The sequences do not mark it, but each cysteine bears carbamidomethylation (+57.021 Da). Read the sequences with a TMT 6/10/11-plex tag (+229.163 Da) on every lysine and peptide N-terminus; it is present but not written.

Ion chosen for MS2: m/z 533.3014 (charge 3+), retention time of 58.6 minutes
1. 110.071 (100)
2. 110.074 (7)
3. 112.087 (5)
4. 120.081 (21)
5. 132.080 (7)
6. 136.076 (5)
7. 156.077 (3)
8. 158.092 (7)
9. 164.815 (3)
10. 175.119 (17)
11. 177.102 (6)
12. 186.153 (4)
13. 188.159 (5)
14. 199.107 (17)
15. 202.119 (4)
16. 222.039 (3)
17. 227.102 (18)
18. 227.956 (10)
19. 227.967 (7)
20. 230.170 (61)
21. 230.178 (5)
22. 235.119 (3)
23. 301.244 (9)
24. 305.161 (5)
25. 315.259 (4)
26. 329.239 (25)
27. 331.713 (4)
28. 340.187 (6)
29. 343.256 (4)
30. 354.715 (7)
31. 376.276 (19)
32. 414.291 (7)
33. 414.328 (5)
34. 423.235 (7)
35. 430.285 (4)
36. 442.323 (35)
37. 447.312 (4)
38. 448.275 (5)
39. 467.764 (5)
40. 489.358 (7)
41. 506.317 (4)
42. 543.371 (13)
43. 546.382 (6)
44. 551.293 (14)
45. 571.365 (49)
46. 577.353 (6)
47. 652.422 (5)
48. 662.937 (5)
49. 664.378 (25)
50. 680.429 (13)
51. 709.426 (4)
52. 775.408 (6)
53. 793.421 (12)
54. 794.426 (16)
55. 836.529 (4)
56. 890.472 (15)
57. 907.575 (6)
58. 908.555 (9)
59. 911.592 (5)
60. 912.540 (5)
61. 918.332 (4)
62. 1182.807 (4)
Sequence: VLEHPELQTFR
Certainty: 99%
Other candidates: nothing close
Modified residues: only the fixed ones
Precursor mass error: -0.2 ppm
Explained intensity: 69%
Protein: E3 SUMO-protein ligase RanBP2 (Nup358, A0A0B4K7J2)
Taxon: Drosophila melanogaster
Precursor neutral mass: 1596.882 Da
Order not fixed by the main ion series: T9-F10
Assigned peaks:
1. 110.071 (100) (immonium H)
2. 110.074 (7) (?)
3. 112.087 (5) (immonium R-NH3)
4. 120.081 (21) (immonium F)
5. 132.080 (7) (?)
6. 136.076 (5) (?)
7. 156.077 (3) (?)
8. 158.092 (7) (y1-NH3)
9. 164.815 (3) (?)
10. 175.119 (17) (y1)
11. 177.102 (6) (?)
12. 186.153 (4) (?)
13. 188.159 (5) (?)
14. 199.107 (17) (int. PE-CO)
15. 202.119 (4) (?)
16. 222.039 (3) (?)
17. 227.102 (18) (int. PE)
18. 227.956 (10) (?)
19. 227.967 (7) (?)
20. 230.170 (61) (cleaved tag)
21. 230.178 (5) (?)
22. 235.119 (3) (int. HP)
23. 301.244 (9) (a1)
24. 305.161 (5) (y2-NH3)
25. 315.259 (4) (?)
26. 329.239 (25) (b1)
27. 331.713 (4) (?)
28. 340.187 (6) (int. PEL)
29. 343.256 (4) (?)
30. 354.715 (7) (b4++)
31. 376.276 (19) (?)
32. 414.291 (7) (?)
33. 414.328 (5) (a2)
34. 423.235 (7) (y3)
35. 430.285 (4) (?)
36. 442.323 (35) (b2)
37. 447.312 (4) (?)
38. 448.275 (5) (?)
39. 467.764 (5) (b6++)
40. 489.358 (7) (?)
41. 506.317 (4) (?)
42. 543.371 (13) (a3)
43. 546.382 (6) (?)
44. 551.293 (14) (y4)
45. 571.365 (49) (b3)
46. 577.353 (6) (?)
47. 652.422 (5) (?)
48. 662.937 (5) (?)
49. 664.378 (25) (y5)
50. 680.429 (13) (?)
51. 709.426 (4) (?)
52. 775.408 (6) (y6-H2O)
53. 793.421 (12) (y6)
54. 794.426 (16) (?)
55. 836.529 (4) (?)
56. 890.472 (15) (y7)
57. 907.575 (6) (?)
58. 908.555 (9) (?)
59. 911.592 (5) (?)
60. 912.540 (5) (?)
61. 918.332 (4) (?)
62. 1182.807 (4) (?)

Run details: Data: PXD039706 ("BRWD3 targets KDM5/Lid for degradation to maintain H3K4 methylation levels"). Organism of origin: Drosophila melanogaster. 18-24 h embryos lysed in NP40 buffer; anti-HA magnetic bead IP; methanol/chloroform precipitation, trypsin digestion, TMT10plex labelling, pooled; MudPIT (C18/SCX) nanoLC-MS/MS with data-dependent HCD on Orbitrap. The sample: material: embryos; time: 18-24 h after egg laying; extract: anti-HA immunoprecipitation; mixed conditions: BRWD3-HA IP and Oregon-R control IP, 3 replicates each. The protein sample was treated with trypsin for digestion. Mass spectrometer Orbitrap Fusion, fragmentation HCD.